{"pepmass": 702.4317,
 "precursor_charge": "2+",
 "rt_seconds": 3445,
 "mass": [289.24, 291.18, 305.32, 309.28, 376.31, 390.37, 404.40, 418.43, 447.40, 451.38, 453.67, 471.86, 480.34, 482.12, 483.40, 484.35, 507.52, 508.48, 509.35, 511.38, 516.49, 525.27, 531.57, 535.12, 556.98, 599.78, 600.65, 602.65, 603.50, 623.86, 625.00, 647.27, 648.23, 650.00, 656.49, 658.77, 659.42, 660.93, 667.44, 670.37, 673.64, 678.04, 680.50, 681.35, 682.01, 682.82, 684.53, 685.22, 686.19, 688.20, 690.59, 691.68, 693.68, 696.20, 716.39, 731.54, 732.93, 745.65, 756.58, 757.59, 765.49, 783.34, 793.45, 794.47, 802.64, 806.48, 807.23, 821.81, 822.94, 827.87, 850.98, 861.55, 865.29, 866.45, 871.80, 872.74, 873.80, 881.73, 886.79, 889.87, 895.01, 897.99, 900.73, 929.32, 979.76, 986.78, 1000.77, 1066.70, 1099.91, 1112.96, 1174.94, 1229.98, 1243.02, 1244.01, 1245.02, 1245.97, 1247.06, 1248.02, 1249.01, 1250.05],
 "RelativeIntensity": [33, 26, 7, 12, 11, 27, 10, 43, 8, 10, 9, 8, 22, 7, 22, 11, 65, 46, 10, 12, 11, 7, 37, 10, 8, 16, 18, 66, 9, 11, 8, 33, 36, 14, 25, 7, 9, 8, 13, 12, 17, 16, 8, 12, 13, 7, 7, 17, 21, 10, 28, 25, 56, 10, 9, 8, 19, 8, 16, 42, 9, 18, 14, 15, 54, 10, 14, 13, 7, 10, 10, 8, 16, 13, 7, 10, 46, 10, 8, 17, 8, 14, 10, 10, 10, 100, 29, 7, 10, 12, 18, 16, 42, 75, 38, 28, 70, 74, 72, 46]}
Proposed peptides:
* [+304.2071]-LLAAEQTVVR, good
Modifications: a TMTpro tag on the N-terminus
Calculated mass: 1402.8469 Da
Matched intensity: 21%
Cleavages seen: 5 of 9
Protein match: Pericentrin (PCNT, O95613)
Protein positions: 2598-2607
Species: Homo sapiens
Residues the ladder does not order: E5-V9
Fragment ions:
mz,ion
418.43,b1
531.57,b2
602.65,b3
603.50,b3 isotope
673.64,b4
693.68,prec-H2O(2+)
731.54,y6
802.64,y7
873.80,y8
986.78,y9
1229.98,b9

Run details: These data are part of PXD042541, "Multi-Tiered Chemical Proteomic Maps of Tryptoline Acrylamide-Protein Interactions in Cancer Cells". Sampled organism(s): Homo sapiens. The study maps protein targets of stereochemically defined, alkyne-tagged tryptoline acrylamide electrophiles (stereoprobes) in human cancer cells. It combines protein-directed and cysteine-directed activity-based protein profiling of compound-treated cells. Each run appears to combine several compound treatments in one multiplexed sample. Experimental condition: strain: Ramos; material: cells. The enzyme used for digestion was trypsin. Peptides were fragmented with CID. Fragment m/z values are accurate only to about 0.5.